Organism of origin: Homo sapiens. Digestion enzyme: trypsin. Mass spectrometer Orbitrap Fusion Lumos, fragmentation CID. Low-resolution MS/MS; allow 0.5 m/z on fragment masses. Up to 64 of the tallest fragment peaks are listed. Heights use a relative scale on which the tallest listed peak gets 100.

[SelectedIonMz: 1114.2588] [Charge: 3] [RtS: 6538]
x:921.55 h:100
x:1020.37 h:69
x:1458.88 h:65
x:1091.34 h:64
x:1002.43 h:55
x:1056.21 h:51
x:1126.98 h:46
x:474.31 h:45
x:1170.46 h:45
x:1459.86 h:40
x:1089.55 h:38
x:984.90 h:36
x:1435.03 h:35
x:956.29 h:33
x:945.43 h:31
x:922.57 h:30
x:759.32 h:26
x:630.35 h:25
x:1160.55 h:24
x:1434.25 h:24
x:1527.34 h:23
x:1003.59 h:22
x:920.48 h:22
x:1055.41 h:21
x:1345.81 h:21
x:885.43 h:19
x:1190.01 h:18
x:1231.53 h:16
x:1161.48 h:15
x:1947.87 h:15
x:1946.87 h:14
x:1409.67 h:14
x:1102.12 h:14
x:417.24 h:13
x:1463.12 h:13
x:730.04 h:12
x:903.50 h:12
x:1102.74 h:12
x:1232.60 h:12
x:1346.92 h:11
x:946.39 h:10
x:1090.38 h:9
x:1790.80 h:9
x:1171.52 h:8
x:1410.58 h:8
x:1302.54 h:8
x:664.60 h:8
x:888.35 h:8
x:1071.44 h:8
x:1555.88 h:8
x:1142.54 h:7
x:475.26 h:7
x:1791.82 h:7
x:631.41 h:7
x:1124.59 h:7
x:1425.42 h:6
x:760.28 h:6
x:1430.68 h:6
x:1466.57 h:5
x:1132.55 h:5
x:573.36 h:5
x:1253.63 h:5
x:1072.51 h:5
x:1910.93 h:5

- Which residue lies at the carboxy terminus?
  That is arginine (R).

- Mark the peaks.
  417.24 (y5) | 474.31 (y6) | 573.36 (y7) | 630.35 (y8) | 759.32 (y9) | 888.35 (y10) | 945.43 (y11) | 1002.43 (y12) | 1089.55 (y13) | 1160.55 (y14) | 1231.53 (y15) | 1302.54 (y16) | 1430.68 (y18) | 921.55 (b6) | 1345.81 (b10) | 1458.88 (b11) | 730.04 (b11²⁺) | 956.29 (b17²⁺) | 984.90 (b18²⁺) | 1020.37 (b19²⁺) | 1091.34 (b21²⁺) | 1126.98 (b22²⁺) | 1170.46 (b23²⁺) | 1434.25 (b29²⁺) | 1463.12 (b30²⁺) | 1071.44 (y13-H2O) | 1142.54 (y14-H2O) | 903.50 (b6-H2O) | 1425.42 (b29-H2O²⁺) | 1055.41 (y26²⁺ or b20²⁺) | 475.26 (y6 13C) | 631.41 (y8 13C) | 760.28 (y9 13C) | 922.57 (b6 13C) | 946.39 (y11 13C) | 1003.59 (y12 13C) | 1090.38 (y13 13C) | 1161.48 (y14 13C) | 1232.60 (y15 13C) | 1346.92 (b10 13C) | 1459.86 (b11 13C)

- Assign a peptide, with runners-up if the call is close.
  [TMTpro]-SSLESIPLTLLPAAAAAGAAAASGGEEGVGGAGGR, 0.99

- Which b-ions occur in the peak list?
  b6, b10, b11, b17, b18, b19, b21, b22, b23, b29 and b30.

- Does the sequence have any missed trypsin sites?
  No missed cleavages.

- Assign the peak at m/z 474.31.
  That's y6 at m/z 474.31, in other words the last 6 residues (GGAGGR), charge 1+.